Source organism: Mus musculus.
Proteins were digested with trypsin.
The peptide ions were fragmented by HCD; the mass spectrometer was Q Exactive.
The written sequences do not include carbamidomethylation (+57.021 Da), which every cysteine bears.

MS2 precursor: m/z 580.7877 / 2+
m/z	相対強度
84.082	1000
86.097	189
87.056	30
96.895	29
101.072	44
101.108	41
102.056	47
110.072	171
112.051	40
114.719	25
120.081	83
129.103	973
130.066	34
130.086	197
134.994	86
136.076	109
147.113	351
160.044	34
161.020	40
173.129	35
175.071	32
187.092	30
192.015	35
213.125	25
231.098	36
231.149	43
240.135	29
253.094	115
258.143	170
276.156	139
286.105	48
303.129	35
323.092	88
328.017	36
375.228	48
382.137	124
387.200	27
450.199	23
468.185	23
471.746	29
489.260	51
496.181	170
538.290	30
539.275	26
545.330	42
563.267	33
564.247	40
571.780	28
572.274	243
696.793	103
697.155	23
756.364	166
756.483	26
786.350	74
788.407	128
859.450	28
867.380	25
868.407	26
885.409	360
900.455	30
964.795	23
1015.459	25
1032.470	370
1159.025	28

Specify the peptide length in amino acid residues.
Number of residues: 9.

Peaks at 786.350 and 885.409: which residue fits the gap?
The gap is 99.059, which matches valine (V), residue mass 99.068.

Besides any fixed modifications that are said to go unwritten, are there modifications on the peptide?
Modifications to report: none.

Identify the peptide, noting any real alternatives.
KFESMYVEK
Confidence in the match: secure, 99%

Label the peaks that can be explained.
m/z 84.082: K-NH3 immonium
m/z 101.108: a1
m/z 102.056: E immonium
m/z 120.081: F immonium
m/z 129.103: y1-H2O
m/z 130.086: y1-NH3
m/z 136.076: Y immonium
m/z 147.113: y1
m/z 258.143: y2-H2O
m/z 276.156: y2
m/z 375.228: y3
m/z 387.200: b3-H2O
m/z 538.290: y4
m/z 571.780: precursor-H2O++
m/z 572.274: precursor-NH3++
m/z 756.364: y6
m/z 786.350: b6
m/z 867.380: y7-H2O
m/z 868.407: b7-NH3
m/z 885.409: b7
m/z 1015.459: y8-NH3
m/z 1032.470: y8

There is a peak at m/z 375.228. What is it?
Assignment for m/z 375.228: y3, i.e. the last 3 residues (VEK), charge 1+.

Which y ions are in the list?
y1, y2, y3, y4, y6 and y8.